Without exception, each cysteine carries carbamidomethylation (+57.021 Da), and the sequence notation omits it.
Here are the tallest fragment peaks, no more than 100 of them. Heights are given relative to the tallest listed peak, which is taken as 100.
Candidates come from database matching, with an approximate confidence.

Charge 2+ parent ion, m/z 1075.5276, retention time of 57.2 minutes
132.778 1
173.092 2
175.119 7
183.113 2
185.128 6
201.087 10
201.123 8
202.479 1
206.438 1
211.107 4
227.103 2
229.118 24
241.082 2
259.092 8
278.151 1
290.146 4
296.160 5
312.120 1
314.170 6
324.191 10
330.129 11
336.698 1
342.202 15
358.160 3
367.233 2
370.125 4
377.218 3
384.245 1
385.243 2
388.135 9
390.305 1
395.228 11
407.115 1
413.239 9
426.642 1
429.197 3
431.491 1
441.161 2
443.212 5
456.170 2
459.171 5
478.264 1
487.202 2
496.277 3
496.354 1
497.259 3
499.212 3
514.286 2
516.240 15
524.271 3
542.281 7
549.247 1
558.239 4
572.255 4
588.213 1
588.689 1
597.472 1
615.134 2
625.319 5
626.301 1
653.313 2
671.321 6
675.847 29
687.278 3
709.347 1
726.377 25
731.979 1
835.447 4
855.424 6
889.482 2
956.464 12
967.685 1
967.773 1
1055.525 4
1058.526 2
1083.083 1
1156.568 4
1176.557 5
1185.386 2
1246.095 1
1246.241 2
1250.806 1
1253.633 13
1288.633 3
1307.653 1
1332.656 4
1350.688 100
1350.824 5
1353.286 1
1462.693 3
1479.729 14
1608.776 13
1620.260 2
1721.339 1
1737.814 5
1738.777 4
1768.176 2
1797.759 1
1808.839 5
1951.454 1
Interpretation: EVIAEEEPPTVTEPLPEN[+0.9840]R (99%)
Elemental formula: C93H148N22O36
Theoretical neutral mass: 2149.0427 Da
From protein: A-kinase anchor protein 12 (AKAP12, Q02952)
Location: 940-958
Organism: Homo sapiens
Precursor neutral mass: 2149.041 Da
Annotated peaks: 1350.688 y12, 675.847 y12 2+, 726.377 y6, 229.118 b2, 342.202 b3, 516.240 y4, 1479.729 y13, 1253.633 y11, 1608.776 y14, 956.464 y8, 330.129 int(AEE), 395.228 b4-H2O, 324.191 b3-H2O, 201.087 int(AE), 413.239 b4, 388.135 int(EEE), 259.092 int(EE), 201.123 a2, 542.281 b5, 175.119 y1, 314.170 int(IAE), 855.424 y7, 185.128 int(IA), 671.321 b6, 1737.814 y15, 625.319 int(PPTVTE), 1808.839 y16, 296.160 int(PPT), 443.212 int(IAEE), 459.171 int(AEEE), 1055.525 y9, 290.146 y2, 211.107 b2-H2O, 370.125 int(EEE-H2O), 499.212 y4-NH3, 524.271 b5-H2O, 496.277 int(PPTVT), 1462.693 y13-NH3, 653.313 b6-H2O, 173.092 int(AE-CO), 514.286 a5, 241.082 int(EE-H2O), 385.243 a4, 227.103 int(EP), 312.120 int(AEE-H2O), 709.347 y6-NH3, 278.151 int(PPT-H2O)

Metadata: The sample was obtained from Homo sapiens. Conditions of this sample: clinical group: histologically normal; time: adult; material: spinal cord; extract: basic reversed-phase peptide fractionation; method: basic reversed-phase fractionation, LTQ Orbitrap Elite; fraction: 12. Cleavage enzyme: trypsin. For these spectra the fragmentation method was HCD.